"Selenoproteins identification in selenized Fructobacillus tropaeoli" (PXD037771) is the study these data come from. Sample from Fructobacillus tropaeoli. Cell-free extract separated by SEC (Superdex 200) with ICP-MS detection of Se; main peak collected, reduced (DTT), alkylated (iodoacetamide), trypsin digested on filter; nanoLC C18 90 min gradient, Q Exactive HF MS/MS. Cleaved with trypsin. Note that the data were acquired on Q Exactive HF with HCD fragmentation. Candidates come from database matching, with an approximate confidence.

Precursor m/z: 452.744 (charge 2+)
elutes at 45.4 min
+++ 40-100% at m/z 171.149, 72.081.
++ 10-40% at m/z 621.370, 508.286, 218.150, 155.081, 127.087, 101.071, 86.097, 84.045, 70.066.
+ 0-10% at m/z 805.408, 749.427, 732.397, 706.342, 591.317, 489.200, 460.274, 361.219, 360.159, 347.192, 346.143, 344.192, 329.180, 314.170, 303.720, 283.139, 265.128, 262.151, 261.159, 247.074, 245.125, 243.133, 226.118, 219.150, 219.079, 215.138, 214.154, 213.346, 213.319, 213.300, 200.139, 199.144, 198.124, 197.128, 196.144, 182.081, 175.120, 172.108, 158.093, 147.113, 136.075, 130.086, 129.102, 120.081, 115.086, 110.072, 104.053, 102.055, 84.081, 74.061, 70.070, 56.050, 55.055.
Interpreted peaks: 72.081 [Imm-V] | 84.045 [Imm-E-H2O] | 84.081 [Imm-K-NH3] | 86.097 [Imm-L/I] | 102.055 [Imm-E] | 104.053 [Imm-M] | 129.102 [y1-H2O] | 130.086 [y1-NH3] | 147.113 [y1] | 171.149 [a2] | 199.144 [b2] | 200.139 [y2-H2O] | 215.138 [int(LE-CO)] | 218.150 [y2] | 219.079 [int(DM-CO)] | 243.133 [int(LE)] | 247.074 [int(DM)] | 314.170 [b3] | 329.180 [y3-H2O] | 346.143 [int(VDM)] | 347.192 [y3] | 360.159 [int(DML)] | 460.274 [y4] | 489.200 [int(DMLE)] | 591.317 [y5] | 706.342 [y6] | 805.408 [y7]
Top candidate: VVDMLEAK
Confidence in the match: 99%
Formula: C39H69N9O13S
Calculated mass: 903.4736 Da
Bond coverage: 7 of 7
Protein: Arginine--tRNA ligase (argS, A0ABM9MSD0)
Protein positions: 266-273
Taxon: Fructobacillus tropaeoli
Further peaks fit a co-eluting peptide: GPQIFVSR (2+), giving 155.081 [b2] | 175.120 [y1] | 262.151 [y2] | 283.139 [b3] | 361.219 [y3] | 508.286 [y4] | 621.370 [y5] | 749.427 [y6]